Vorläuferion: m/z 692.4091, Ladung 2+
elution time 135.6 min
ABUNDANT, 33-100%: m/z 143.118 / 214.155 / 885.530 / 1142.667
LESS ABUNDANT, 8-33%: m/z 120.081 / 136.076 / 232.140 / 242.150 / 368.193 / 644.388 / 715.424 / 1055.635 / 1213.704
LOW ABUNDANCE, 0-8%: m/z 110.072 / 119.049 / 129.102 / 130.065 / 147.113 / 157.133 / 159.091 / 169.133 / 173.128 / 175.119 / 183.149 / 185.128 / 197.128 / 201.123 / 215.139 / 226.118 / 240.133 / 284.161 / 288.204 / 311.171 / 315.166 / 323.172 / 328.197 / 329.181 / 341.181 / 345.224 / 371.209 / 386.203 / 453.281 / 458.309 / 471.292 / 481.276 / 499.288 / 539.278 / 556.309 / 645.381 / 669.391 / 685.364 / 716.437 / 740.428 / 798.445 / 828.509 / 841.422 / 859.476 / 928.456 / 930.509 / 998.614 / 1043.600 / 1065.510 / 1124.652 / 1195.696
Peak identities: 143.12 (a1); 157.13 (int(LA-CO)); 159.09 (imm(W)); 175.12 (y1); 185.13 (int(LA)); 214.16 (a2); 232.14 (y2); 242.15 (b2); 311.17 (b3-H2O); 315.17 (int(SGLG)); 328.20 (y3-NH3); 329.18 (b3); 345.22 (y3); 368.19 (b4-H2O); 371.21 (int(LAW)); 386.20 (b4); 458.31 (y4); 471.29 (a5); 481.28 (b5-H2O); 499.29 (b5); 556.31 (b6); 644.39 (y5); 669.39 (b7); 715.42 (y6); 740.43 (b8); 828.51 (y7); 885.53 (y8); 998.61 (y9); 1055.64 (y10); 1124.65 (y11-H2O); 1142.67 (y11); 1195.70 (y12-H2O); 1213.70 (y12)
Peptide matches:
  [+57.0215]-IASGLGLAWIIGR (prob. 0.75)

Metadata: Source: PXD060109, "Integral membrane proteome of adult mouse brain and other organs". Sample from Mus musculus. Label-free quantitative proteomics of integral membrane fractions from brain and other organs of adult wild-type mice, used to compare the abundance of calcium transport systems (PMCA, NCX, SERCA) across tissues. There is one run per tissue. Sample details: genotype: wild type; material: bladder; extract: integral membrane fraction (carbonate-extracted); time: adult. The protease here was trypsin.